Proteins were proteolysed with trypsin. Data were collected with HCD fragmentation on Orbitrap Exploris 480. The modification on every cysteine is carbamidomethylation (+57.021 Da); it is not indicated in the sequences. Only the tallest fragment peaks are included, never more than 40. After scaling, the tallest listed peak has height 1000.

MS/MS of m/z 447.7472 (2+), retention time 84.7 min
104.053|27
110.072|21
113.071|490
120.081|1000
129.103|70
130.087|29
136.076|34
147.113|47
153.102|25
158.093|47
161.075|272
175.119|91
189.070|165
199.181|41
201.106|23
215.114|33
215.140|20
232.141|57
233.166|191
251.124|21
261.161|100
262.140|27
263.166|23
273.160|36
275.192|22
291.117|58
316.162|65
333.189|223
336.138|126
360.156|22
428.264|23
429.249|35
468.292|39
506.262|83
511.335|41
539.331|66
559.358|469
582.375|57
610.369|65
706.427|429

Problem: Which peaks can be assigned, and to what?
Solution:
  175.119 y1
  232.141 y2
  333.189 y3
  559.358 y5
  706.427 y6
  189.070 b2
  336.138 b3
  158.093 y1-NH3
  215.114 y2-NH3
  316.162 y3-NH3
  428.264 y4-H2O
  429.249 y4-NH3
  161.075 a2
  215.140 internal LT
  233.166 internal FL-CO
  261.161 internal FL
  104.053 imm. M
  120.081 imm. F

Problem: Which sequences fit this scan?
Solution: GMFLLTGR
Match confidence: 0.95

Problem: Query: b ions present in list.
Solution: b2 and b3.

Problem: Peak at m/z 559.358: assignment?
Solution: Assignment for m/z 559.358: y5, i.e. the last 5 residues (LLTGR), charge 1+.